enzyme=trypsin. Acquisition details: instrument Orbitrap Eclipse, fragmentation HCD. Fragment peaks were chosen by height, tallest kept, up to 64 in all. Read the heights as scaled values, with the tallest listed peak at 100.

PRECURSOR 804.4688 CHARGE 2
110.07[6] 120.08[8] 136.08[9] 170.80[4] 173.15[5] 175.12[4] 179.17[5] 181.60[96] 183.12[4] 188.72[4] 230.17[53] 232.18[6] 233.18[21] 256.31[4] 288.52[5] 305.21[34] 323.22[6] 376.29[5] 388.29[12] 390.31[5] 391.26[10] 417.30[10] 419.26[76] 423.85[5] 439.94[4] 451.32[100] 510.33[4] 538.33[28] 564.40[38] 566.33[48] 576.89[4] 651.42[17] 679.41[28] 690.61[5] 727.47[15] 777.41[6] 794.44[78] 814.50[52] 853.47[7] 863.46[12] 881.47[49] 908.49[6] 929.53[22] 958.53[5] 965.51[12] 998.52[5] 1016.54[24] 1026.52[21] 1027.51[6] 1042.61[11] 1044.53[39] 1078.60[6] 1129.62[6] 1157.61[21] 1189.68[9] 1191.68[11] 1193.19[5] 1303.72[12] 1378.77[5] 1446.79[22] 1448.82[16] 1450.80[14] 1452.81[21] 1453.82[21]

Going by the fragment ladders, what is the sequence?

Neutral precursor mass: 1606.923 Da, from m/z 804.4688 at charge 2+.

y ladder as read from the C-terminus, with water plus a proton (19.018) as the base:
y1 451.32: +432.30 = K(+304.21)
y2 564.40: +113.08 = L/I
y3 727.47: +163.07 = Y
y4 814.50: +87.03 = S
y5 929.53: +115.03 = D
y6 1042.61: +113.08 = L/I
y7 1189.68: +147.07 = F
Interval from the last y ion to the full peptide (MH+): 418.25 = N with the terminal +304.21

b ladder (N-terminus first), start = proton (1.007):
b1 419.26: +418.25 = N with the terminal +304.21
b2 566.33: +147.07 = F
b3 679.41: +113.08 = L/I
b4 794.44: +115.03 = D
b5 881.47: +87.03 = S
b6 1044.53: +163.06 = Y
b7 1157.61: +113.08 = L/I
The whole peptide (MH+ - H2O) lies 432.31 above the last b ion, matching K(+304.21)

Peptide: (tmtpro)-NFLDSYIK(tmtpro) | calculated mass: 1606.922 Da. Caveat: nothing in these steps tells L from I.

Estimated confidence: 99%
Fragment assignments: 120.08 is Imm-F, 136.08 is Imm-Y, 305.21 is intact tag, 391.26 is a1, 419.26 is b1, 451.32 is y1, 538.33 is a2, 564.40 is y2, 566.33 is b2, 651.42 is a3, 679.41 is b3, 727.47 is y3, 777.41 is b4-NH3, 794.44 is b4, 814.50 is y4, 853.47 is a5, 863.46 is b5-H2O, 881.47 is b5, 929.53 is y5, 1016.54 is a6, 1026.52 is b6-H2O, 1027.51 is b6-NH3, 1042.61 is y6, 1044.53 is b6, 1129.62 is a7, 1157.61 is b7, 1189.68 is y7